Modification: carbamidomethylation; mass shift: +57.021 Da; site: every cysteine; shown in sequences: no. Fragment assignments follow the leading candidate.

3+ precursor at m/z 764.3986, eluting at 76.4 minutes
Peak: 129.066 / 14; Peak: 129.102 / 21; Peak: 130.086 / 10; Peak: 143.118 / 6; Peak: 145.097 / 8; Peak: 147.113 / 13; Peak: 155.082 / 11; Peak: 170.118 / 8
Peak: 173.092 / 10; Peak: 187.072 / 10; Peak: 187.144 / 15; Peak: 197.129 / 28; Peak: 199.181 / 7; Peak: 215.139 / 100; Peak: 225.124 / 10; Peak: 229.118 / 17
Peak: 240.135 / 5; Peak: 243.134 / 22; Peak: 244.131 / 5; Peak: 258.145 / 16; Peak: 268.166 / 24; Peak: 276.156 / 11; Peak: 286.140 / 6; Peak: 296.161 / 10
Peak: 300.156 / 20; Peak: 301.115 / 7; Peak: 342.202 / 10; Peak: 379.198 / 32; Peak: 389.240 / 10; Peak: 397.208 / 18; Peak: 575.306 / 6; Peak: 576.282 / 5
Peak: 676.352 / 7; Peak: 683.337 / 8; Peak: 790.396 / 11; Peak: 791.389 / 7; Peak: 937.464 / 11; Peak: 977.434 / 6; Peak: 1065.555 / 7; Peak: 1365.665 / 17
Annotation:
| m/z | ion |
|---|---|
| 147.113 | y1 |
| 276.156 | y2 |
| 389.240 | y3 |
| 575.306 | y5 |
| 676.352 | y6 |
| 790.396 | y7 |
| 937.464 | y8 |
| 1065.555 | y9 |
| 1365.665 | y13 |
| 683.337 | y13²⁺ |
| 243.134 | b2 |
| 129.102 | y1-H2O |
| 130.086 | y1-NH3 |
| 258.145 | y2-H2O |
| 225.124 | b2-H2O |
| 296.161 | b3-H2O |
| 397.208 | b4-H2O |
| 215.139 | a2 |
| 129.066 | internal-GA |
| 145.097 | internal-AT-CO |
| 155.082 | internal-AT-H2O |
| 173.092 | internal-AT |
| 187.072 | internal-DA |
| 229.118 | internal-LD |
| 244.131 | internal-DK |
| 286.140 | internal-DAV |
| 300.156 | internal-LDA |
| 301.115 | internal-GGAD |
| 342.202 | internal-LLD |
Best candidate: EIATLLDAVGGADKFNTGEIEK
Assignment confidence: fairly confident
Calculated monoisotopic mass: 2290.1693 Da
Precursor mass error: +2.1 ppm
Explained intensity: 75%
Bonds covered: 10 of 21
Source protein: Cytoplasmic filament protein A (cfpA, Q73PF7)
Taxon: Treponema denticola
Order not fixed by the main ion series: E1-I2, A3-V9, G10-D13, G18-E19

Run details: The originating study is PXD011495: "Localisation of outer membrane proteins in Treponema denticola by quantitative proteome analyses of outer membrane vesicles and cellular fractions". The sample comes from Treponema denticola ATCC 35405. Sample details: strain: ATCC 35405. The digestion used trypsin. Acquired on Q Exactive with HCD.